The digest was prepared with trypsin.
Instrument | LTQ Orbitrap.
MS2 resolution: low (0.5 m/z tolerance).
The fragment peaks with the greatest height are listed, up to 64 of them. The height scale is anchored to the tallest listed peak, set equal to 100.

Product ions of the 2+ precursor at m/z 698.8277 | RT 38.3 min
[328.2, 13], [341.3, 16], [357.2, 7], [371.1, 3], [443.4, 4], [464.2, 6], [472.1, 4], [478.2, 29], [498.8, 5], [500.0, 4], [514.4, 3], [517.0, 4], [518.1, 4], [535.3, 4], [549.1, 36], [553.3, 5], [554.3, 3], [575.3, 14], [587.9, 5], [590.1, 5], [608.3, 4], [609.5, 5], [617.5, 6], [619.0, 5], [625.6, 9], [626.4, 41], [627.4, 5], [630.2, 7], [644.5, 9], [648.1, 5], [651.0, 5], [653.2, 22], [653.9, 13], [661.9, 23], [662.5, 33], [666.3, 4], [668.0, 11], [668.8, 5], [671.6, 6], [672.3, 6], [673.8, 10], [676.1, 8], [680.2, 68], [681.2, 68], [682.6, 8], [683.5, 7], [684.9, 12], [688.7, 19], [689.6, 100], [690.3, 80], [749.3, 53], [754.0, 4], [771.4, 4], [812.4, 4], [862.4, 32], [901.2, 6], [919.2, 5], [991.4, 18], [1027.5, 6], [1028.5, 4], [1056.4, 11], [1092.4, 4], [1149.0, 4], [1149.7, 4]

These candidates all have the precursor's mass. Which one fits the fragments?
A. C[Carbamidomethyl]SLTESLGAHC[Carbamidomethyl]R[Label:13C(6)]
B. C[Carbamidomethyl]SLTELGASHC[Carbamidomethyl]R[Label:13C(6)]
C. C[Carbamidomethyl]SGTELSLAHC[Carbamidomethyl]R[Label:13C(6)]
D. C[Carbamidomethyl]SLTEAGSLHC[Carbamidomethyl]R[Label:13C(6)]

C, peptide C[Carbamidomethyl]SGTELSLAHC[Carbamidomethyl]R[Label:13C(6)]. Series b and y, matched ions: 9 for A, 8 for B, 16 for C and 9 for D.

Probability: 99%
Assignments:
| m/z | ion |
|---|---|
| 341.3 | y2 |
| 478.2 | y3 |
| 549.1 | y4 |
| 662.5 | y5 |
| 749.3 | y6 |
| 862.4 | y7 |
| 991.4 | y8 |
| 1092.4 | y9 |
| 575.3 | y10(2+) |
| 535.3 | b5 |
| 648.1 | b6 |
| 1056.4 | b10 |
| 517.0 | b5-H2O |
| 630.2 | b6-H2O |
| 901.2 | b9-H2O |
| 689.6 | precursor-H2O(2+) |